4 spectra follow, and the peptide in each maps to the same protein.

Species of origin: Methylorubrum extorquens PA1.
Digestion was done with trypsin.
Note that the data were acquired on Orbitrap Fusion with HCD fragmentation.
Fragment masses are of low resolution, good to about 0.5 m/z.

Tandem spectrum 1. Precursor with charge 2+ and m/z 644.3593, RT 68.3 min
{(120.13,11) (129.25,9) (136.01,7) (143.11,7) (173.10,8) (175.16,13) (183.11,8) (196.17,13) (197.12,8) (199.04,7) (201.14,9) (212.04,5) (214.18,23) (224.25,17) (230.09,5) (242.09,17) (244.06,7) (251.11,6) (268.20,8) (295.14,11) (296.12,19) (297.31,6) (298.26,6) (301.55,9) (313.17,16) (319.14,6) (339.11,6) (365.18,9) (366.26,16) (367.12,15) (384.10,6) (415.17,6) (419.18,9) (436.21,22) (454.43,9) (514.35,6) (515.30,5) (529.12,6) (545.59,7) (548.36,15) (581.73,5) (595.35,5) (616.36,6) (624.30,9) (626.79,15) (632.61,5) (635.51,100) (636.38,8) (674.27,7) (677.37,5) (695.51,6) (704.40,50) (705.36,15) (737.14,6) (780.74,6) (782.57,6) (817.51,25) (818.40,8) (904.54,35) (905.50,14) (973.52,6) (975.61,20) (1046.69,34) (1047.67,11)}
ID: QLAASLGVEMLR
Chance of being right: 0.99
Fragment matches: {"y1": 175.16, "a2": 214.18, "b2-H2O": 224.25, "b2": 242.09, "b3-H2O": 295.14, "b3-NH3": 296.12, "b3": 313.17, "b4-H2O": 366.26, "y3": 419.18, "y4": 548.36, "b7-NH3": 624.30, "p-H2O²⁺": 635.51, "y6": 704.40, "y6 iso1": 705.36, "y7": 817.51, "y7 iso1": 818.40, "y8": 904.54, "y8 iso1": 905.50, "y9": 975.61, "y10": 1046.69, "y10 iso1": 1047.67}

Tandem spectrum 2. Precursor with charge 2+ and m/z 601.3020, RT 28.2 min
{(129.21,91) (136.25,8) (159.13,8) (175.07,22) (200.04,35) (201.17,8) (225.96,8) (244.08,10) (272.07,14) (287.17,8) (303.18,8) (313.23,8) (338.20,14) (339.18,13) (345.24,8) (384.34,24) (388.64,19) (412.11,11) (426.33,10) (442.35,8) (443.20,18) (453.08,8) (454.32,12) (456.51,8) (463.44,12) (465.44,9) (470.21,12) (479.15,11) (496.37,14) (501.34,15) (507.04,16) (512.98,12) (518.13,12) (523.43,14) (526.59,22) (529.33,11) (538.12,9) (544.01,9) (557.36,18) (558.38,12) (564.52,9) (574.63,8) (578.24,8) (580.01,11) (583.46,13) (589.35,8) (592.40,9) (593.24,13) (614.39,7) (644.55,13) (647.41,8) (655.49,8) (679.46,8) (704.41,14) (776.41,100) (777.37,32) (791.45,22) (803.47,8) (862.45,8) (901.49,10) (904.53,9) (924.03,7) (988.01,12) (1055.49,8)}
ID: [Gln->pyro-Glu]-QDAKPTAGFQR
Chance of being right: 0.99
Fragment matches: {"y1": 175.07, "y2": 303.18, "y7²⁺": 388.64, "b4": 426.33, "y4": 507.04, "b5": 523.43, "y5": 578.24, "p-H2O²⁺": 592.40, "y6": 679.46, "y7": 776.41, "y7 iso1": 777.37, "y8": 904.53}

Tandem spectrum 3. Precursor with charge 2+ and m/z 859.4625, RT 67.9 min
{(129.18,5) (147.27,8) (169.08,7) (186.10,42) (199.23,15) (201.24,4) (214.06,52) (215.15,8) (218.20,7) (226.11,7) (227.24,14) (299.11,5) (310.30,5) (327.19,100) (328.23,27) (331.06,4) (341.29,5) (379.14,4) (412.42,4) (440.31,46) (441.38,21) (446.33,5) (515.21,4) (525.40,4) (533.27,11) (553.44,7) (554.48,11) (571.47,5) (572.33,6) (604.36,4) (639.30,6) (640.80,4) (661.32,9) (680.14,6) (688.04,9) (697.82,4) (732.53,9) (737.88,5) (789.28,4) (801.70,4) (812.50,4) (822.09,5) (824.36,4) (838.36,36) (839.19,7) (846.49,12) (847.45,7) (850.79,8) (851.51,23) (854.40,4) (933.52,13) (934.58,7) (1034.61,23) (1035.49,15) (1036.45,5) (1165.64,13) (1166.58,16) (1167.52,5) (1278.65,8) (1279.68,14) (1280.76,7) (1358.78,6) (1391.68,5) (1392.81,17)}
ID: NVIIIMTSNAGASDLAK
Chance of being right: 0.99
Fragment matches: {"y1-H2O": 129.18, "y1": 147.27, "a2": 186.10, "y2-NH3": 201.24, "b2": 214.06, "y2": 218.20, "b3-NH3": 310.30, "b3": 327.19, "a4": 412.42, "b4": 440.31, "y4": 446.33, "y5-H2O": 515.21, "a5": 525.40, "y5": 533.27, "b5": 553.44, "y6": 604.36, "y7": 661.32, "y8": 732.53, "y9": 846.49, "y9 iso1": 847.45, "b8-H2O": 854.40, "y10": 933.52, "y10 iso1": 934.58, "y11": 1034.61, "y11 iso1": 1035.49, "y12": 1165.64, "y13": 1278.65, "y14": 1391.68}

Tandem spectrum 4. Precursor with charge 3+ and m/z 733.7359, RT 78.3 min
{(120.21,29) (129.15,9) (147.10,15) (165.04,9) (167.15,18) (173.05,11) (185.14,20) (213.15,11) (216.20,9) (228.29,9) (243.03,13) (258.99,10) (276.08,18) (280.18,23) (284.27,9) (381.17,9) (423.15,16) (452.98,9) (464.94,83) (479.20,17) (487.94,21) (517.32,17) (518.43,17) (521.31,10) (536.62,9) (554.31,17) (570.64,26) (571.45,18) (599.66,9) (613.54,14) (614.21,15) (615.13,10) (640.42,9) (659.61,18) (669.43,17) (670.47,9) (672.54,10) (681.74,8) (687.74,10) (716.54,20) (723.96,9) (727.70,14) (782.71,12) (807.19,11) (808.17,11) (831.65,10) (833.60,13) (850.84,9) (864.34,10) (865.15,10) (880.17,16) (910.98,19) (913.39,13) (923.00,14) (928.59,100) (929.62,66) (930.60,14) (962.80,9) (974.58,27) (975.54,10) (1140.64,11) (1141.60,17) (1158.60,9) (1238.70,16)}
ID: FQKIDVNEPSIPDTIEILK
Chance of being right: 0.99
Fragment matches: {"F immonium": 120.21, "y1-H2O": 129.15, "y1": 147.10, "b2": 276.08, "y8²⁺": 464.94, "b8²⁺": 487.94, "b4": 517.32, "y9²⁺": 521.31, "b9²⁺": 536.62, "y11²⁺": 613.54, "y6": 716.54, "y7": 831.65, "y8": 928.59, "y8 iso1": 929.62, "y17²⁺": 962.80, "b8": 974.58, "b8 iso1": 975.54, "b10-H2O": 1140.64, "b10": 1158.60}

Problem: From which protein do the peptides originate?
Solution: ATP-dependent Clp protease ATP-binding subunit ClpA (clpA, A0A1S1P5W2).

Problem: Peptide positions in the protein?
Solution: QDAKPTAGFQR (77-87), FQKIDVNEPSIPDTIEILK (355-373), QLAASLGVEMLR (521-532), NVIIIMTSNAGASDLAK (612-628).

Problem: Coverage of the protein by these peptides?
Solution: They account for 59 of the protein's 827 residues (7%).